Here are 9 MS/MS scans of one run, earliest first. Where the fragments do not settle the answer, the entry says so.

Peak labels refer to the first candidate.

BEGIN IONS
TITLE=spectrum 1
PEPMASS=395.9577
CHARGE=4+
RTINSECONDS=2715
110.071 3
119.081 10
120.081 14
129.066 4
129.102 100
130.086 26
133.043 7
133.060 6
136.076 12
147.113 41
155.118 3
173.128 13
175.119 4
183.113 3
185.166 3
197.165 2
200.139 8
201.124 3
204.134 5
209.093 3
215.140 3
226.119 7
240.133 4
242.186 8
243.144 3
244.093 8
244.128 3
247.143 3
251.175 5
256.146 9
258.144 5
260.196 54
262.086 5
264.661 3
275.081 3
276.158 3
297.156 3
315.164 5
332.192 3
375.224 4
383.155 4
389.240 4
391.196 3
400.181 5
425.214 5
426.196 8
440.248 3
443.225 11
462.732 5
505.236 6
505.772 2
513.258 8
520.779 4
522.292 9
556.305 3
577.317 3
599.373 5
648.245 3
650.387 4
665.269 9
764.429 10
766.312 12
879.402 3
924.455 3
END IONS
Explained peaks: imm. F = 120.081 | y1-18 = 129.102 | y1-17 = 130.086 | imm. C(cam) = 133.043 | y1 = 147.113 | b2-17 = 183.113 | b2 = 200.139 | internal LT = 215.140 | y2-18 = 242.186 | internal NK = 243.144 | internal DQ = 244.093 | internal KD = 244.128 | y2 = 260.196 | internal TC[Carbamidomethyl] = 262.086 | internal C[Carbamidomethyl]N = 275.081 | b3-18 = 297.156 | b3 = 315.164 | y3 = 375.224 | internal KFD = 391.196 | b4-18 = 425.214 | b4-17 = 426.196 | b4 = 443.225 | y7^2+ = 462.732 | internal NKFD = 505.236 | y8^2+ = 513.258 | y4 = 522.292 | b5 = 556.305 | y5 = 650.387 | y6 = 764.429 | y7 = 924.455
Top candidate: AKDQLTC[Carbamidomethyl]NKFDLK [99%]
Modified residues: carbamidomethylation on C7; Monoisotopic mass: 1579.8028 Da; Backbone bonds with an ion: 11 of 12; Protein match: Complement C3 (C3, P01024); Location: 1352-1364; Taxon: Homo sapiens; Residues the ladder does not order: A1-K2

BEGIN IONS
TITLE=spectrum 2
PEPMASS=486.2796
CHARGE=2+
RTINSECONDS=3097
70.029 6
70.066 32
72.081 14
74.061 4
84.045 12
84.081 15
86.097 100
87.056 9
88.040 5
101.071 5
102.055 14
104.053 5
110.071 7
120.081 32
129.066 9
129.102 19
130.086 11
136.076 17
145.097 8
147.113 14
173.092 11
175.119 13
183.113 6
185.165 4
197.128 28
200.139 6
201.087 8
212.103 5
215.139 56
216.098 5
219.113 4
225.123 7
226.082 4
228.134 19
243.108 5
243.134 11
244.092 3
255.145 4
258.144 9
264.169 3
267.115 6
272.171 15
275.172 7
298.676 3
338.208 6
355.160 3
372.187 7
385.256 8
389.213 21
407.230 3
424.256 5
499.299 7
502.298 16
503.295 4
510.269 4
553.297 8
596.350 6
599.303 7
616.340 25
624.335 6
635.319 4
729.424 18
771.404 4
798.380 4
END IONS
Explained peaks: imm. E-18 = 84.045 | imm. K-17 = 84.081 | imm. L/I = 86.097 | imm. N = 87.056 | imm. Q = 101.071 | a1 = 102.055 | y1-18 = 129.102 | y1-17 = 130.086 | y1 = 147.113 | internal LN-28 = 200.139 | a2 = 215.139 | b2-18 = 225.123 | internal LN = 228.134 | internal NQ = 243.108 | b2 = 243.134 | y2-17 = 258.144 | y2 = 275.172 | b3-18 = 338.208 | y3-17 = 372.187 | y3 = 389.213 | y4 = 502.298 | y5 = 616.340 | y6 = 729.424
Top candidate: EILNINQK [99%]
Modified residues: none; Monoisotopic mass: 970.5447 Da; Backbone bonds with an ion: 6 of 7; Protein match: Complement C2 (C2, P06681); Location: 394-401; Taxon: Homo sapiens; Residues the ladder does not order: E1-I2

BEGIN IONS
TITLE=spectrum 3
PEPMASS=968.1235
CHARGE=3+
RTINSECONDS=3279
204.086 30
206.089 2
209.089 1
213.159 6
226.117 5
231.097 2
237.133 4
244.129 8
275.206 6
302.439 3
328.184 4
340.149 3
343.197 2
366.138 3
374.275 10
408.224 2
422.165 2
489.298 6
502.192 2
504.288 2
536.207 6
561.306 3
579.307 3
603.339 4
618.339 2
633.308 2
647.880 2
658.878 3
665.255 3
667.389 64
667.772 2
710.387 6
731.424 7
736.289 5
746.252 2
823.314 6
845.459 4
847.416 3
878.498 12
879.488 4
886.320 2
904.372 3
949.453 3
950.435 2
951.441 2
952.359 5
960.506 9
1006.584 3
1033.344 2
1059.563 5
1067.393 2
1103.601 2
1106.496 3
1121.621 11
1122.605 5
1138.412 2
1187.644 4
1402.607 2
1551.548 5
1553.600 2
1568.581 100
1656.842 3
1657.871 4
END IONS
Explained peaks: no assignments
Top candidate: not identified

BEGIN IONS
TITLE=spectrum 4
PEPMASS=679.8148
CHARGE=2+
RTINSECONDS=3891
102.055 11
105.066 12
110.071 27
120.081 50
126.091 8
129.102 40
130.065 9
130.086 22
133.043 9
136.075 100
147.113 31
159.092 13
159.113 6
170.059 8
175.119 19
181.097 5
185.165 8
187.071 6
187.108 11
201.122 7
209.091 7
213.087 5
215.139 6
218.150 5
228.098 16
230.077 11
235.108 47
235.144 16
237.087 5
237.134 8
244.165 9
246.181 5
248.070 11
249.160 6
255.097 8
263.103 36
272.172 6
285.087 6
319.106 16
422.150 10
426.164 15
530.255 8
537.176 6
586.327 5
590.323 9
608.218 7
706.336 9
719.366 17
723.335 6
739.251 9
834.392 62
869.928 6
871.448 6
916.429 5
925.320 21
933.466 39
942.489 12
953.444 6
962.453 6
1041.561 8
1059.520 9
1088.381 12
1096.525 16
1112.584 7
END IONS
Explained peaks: imm. E = 102.055 | imm. F = 120.081 | imm. Y = 136.075 | y1 = 175.119 | internal TV = 201.122 | a2 = 235.108 | b2 = 263.103 | b3 = 426.164 | y5 = 590.323 | y6 = 719.366 | y7 = 834.392 | y8-17 = 916.429 | y8 = 933.466 | y9 = 1096.525
Top candidate: DFYVDENTTVR [99%]
Modified residues: none; Monoisotopic mass: 1357.6150 Da; Backbone bonds with an ion: 6 of 10; Protein match: Kallistatin (SERPINA4, P29622); Location: 232-242; Taxon: Homo sapiens; Residues the ladder does not order: D1-F2, N7-V10

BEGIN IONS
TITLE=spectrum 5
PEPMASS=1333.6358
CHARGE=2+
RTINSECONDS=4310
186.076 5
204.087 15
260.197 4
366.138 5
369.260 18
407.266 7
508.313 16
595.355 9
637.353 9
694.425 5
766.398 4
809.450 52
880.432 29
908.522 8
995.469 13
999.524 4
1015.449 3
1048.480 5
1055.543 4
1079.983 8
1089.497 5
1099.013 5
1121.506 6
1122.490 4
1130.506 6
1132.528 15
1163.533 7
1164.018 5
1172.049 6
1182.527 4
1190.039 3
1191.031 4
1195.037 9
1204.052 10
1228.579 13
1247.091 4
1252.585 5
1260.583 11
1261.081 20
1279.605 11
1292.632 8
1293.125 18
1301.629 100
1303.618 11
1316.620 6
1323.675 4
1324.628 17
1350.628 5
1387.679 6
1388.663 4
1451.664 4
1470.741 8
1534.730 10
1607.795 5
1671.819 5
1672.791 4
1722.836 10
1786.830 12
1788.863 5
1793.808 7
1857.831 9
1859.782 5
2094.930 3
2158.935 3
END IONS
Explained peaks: y2 = 260.197 | b3 = 369.260 | y3 = 407.266 | y4 = 508.313 | b5 = 595.355 | y5 = 637.353 | b6 = 694.425 | y6 = 766.398 | b7 = 809.450 | y7 = 880.432 | b8 = 908.522 | y8 = 995.469 | b17^2+ = 1015.449 | b9 = 1055.543 | b18^2+ = 1079.983 | b19-18^2+ = 1121.506 | b19^2+ = 1130.506 | y9 = 1132.528 | b20-18^2+ = 1195.037 | b20^2+ = 1204.052 | b21^2+ = 1260.583 | b21^2+ iso1 = 1261.081 | y10 = 1279.605 | p-64^2+ = 1301.629 | b11 = 1316.620 | b12-64 = 1323.675 | p-18^2+ = 1324.628 | y11 = 1350.628 | b12 = 1387.679 | y12 = 1451.664 | b13-64 = 1470.741 | b13 = 1534.730 | b14-64 = 1607.795 | b14 = 1671.819 | b15-64 = 1722.836 | b15 = 1786.830 | y15-64 = 1793.808 | y15 = 1857.831 | b18 = 2158.935
Top candidate: LVRPEVDVM[Oxidation]C[Carbamidomethyl]TAFHDNEETFLK [99%]
Modified residues: oxidation on M9 and carbamidomethylation on C10; Monoisotopic mass: 2665.2516 Da; Backbone bonds with an ion: 18 of 21; Protein match: Albumin (ALB, P02768); Location: 139-160; Taxon: Homo sapiens; Residues the ladder does not order: L1-R3, P4-E5

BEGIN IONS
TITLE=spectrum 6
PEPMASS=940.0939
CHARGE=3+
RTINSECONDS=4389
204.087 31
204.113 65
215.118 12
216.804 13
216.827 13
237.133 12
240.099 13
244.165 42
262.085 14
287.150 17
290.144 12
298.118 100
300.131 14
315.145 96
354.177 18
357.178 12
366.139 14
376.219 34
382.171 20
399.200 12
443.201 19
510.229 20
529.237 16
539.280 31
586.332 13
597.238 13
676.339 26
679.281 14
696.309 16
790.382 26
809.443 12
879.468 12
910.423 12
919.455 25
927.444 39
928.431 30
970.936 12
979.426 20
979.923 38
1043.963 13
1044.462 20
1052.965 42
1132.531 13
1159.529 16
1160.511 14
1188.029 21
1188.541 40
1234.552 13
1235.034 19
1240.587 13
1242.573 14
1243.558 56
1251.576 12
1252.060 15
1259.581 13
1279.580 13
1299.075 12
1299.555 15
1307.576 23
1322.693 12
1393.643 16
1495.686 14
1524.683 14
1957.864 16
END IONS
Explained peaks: a2 = 287.150 | b2-17 = 298.118 | internal QGN = 300.131 | b2 = 315.145 | y3 = 376.219 | internal QGNV = 399.200 | b3 = 443.201 | y4 = 539.280 | b5-17 = 597.238 | y5 = 676.339 | b6-17 = 696.309 | y6 = 790.382 | y7-17 = 910.423 | y7 = 927.444 | y16^2+ = 979.426 | y16^2+ iso1 = 979.923 | y17-18^2+ = 1043.963 | y17-17^2+ = 1044.462 | y17^2+ = 1052.965 | y19^2+ = 1159.529 | y20^2+ = 1188.029 | y20^2+ iso1 = 1188.541 | y10 = 1240.587 | y21-17^2+ = 1243.558 | y21^2+ = 1252.060 | y22-17^2+ = 1307.576 | y12 = 1524.683 | y16 = 1957.864
Top candidate: WQQGNVFSC[Carbamidomethyl]SVM[Oxidation]HEALHNHYTQK picked at isotope +1 [90%]
Modified residues: carbamidomethylation on C9 and oxidation on M12; Monoisotopic mass: 2816.2548 Da; Backbone bonds with an ion: 12 of 22; Residues the ladder does not order: W1-Q2, N5-V6, S8-V11, M12-H13, E14-L16, T21-K23

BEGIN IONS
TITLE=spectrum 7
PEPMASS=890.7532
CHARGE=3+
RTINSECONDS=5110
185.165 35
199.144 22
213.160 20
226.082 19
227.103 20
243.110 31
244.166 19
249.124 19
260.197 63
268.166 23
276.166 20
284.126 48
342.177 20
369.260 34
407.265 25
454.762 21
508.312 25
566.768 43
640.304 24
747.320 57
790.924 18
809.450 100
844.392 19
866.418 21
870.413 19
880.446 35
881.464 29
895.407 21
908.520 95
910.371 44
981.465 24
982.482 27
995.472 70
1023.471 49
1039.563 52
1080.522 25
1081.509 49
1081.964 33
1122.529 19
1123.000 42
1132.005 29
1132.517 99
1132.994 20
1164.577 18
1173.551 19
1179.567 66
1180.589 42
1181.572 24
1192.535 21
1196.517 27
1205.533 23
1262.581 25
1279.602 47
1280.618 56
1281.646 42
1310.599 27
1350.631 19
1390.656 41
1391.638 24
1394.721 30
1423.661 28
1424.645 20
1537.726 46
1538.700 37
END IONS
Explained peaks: no assignments
Top candidate: unidentified

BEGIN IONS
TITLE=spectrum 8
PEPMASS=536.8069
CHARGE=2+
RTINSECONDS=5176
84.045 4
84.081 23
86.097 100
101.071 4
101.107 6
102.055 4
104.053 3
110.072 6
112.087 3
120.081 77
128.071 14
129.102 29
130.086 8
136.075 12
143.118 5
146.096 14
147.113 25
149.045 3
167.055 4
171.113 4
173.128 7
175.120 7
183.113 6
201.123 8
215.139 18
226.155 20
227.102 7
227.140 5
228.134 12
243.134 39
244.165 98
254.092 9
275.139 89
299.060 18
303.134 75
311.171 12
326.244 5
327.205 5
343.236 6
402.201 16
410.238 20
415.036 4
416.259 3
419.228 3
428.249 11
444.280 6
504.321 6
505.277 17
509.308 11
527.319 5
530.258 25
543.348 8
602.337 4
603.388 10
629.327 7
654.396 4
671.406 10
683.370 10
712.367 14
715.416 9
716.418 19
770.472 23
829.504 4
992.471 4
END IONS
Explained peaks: imm. K-17 = 84.081 | imm. L/I = 86.097 | imm. K = 101.107 | y1-18 = 129.102 | y1-17 = 130.086 | y1 = 147.113 | y2-18 = 226.155 | y2-17 = 227.140 | y2 = 244.165 | b4 = 303.134 | y3-18 = 327.205 | b5 = 402.201 | internal LNVT = 428.249 | y4 = 444.280 | b7 = 629.327 | y6 = 671.406 | y7 = 770.472
Top candidate: GSSAVLNVTPK [40%]

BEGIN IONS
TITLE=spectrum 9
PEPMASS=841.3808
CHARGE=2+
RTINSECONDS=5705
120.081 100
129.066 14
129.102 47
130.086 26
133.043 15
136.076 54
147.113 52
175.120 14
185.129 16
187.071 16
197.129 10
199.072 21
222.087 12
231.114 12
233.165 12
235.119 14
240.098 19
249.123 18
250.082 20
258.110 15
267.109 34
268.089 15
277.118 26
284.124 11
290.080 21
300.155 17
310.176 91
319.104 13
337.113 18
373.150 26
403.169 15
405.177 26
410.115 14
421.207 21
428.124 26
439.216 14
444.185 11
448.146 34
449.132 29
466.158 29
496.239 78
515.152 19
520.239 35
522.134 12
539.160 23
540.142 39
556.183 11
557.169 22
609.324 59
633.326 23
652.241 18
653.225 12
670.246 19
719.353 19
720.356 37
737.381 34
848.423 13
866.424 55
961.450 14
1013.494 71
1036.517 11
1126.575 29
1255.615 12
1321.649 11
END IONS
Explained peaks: no assignments
Top candidate: no peptide assigned

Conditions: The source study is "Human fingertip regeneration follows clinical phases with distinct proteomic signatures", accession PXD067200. Origin (species): Homo sapiens. Human fingertip amputations were treated with a silicone finger cap with a reservoir from which wound fluid was collected at regular intervals during regeneration. Wound fluid proteomes were profiled by gel-based LC-MS/MS to characterize four clinically defined regeneration phases (coagulation, hypergranulation, proliferation, epithelialization). Each wound fluid sample was separated on a gel and cut into several regions that were measured separately. Experimental condition: material: wound fluid; clinical group: fingertip amputation wound; treatment: silicone finger cap. The protease used was trypsin. Acquisition instrument: Q Exactive HF.